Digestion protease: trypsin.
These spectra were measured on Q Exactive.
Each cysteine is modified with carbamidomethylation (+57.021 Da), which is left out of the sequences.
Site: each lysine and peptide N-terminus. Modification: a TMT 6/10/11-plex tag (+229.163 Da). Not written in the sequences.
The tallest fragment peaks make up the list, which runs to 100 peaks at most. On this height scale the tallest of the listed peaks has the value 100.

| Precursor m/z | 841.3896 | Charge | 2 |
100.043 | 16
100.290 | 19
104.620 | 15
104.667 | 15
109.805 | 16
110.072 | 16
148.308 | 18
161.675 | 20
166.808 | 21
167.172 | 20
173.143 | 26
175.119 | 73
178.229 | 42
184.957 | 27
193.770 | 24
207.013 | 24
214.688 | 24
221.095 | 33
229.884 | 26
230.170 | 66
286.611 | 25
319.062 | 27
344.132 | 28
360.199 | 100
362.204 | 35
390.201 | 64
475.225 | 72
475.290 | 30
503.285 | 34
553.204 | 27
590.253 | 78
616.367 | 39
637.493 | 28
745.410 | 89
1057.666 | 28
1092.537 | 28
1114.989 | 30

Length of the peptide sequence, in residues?
12 amino acid residues.

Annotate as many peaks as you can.
175.119  y1
360.199  y3
475.225  y4
590.253  y5
390.201  b1
503.285  b2
616.367  b3
745.410  b4
362.204  a1
475.290  a2
230.170  whole tag

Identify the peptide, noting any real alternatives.
CLLEMTDDDANR (high)

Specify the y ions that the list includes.
y1, y3, y4 and y5.

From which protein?
Focadhesin (FOCAD, Q5VW36), residues 1559 to 1570.

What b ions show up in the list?
b1, b2, b3 and b4.